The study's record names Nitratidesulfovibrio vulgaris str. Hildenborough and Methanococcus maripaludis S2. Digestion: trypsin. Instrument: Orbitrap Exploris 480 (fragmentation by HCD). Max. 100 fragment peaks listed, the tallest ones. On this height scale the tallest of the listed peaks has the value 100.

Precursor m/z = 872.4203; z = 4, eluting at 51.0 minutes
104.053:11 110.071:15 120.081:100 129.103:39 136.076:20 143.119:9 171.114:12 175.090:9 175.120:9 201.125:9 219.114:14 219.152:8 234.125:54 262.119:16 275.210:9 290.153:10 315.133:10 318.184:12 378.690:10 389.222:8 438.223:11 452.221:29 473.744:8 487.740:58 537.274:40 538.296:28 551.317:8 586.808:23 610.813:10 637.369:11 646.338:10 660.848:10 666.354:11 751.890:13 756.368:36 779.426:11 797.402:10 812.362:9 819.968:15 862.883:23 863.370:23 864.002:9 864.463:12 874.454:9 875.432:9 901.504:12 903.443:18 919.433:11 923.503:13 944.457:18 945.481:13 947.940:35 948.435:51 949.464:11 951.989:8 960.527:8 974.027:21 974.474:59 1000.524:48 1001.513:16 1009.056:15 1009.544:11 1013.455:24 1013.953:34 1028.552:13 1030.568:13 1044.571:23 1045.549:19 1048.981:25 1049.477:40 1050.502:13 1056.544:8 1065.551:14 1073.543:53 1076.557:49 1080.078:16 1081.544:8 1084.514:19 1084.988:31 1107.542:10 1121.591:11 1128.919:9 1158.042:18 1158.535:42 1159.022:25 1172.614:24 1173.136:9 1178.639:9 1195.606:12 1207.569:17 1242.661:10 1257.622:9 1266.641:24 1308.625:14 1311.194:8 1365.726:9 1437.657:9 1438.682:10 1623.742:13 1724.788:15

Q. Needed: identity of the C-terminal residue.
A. Lysine, i.e. K.

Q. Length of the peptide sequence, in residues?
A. 31 residues.

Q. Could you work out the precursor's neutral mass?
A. Computed: 3485.652 Da. Method: (m/z − 1.00728) × 4.

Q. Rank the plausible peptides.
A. VRGEGEQFAVVFAAMGITGEESNYFMDEFKK (99%)

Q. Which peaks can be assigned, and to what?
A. immonium M = 104.053, immonium F = 120.081, y1-H2O = 129.103, immonium Y = 136.076, y2 = 275.210, internal FAA = 290.153, internal GEQ = 315.133, internal FAV = 318.184, b7++ = 378.690, internal VFAA = 389.222, b8++ = 452.221, b9++ = 487.740, b10++ = 537.274, y4 = 551.317, b11++ = 586.808, y5 = 666.354, b7 = 756.368, y6 = 797.402, y13++ = 812.362, y14++ = 862.883, b8 = 903.443, y15++ = 919.433, y7 = 944.457, y16++ = 947.940, y16++ M+1 = 948.435, b19-H2O++ = 951.989, b9 = 974.474, y17++ = 1013.455, y17++ M+1 = 1013.953, a10 = 1045.549, y18++ = 1048.981, y18++ M+1 = 1049.477, b10 = 1073.543, b21-NH3++ = 1081.544, y19++ = 1084.514, y8 = 1107.542, y20++ = 1158.042, y20++ M+1 = 1158.535, b11 = 1172.614, y21++ = 1207.569, y10 = 1308.625, y11 = 1437.657, y13 = 1623.742, y14 = 1724.788

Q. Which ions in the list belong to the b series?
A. b7, b8, b9, b10 and b11.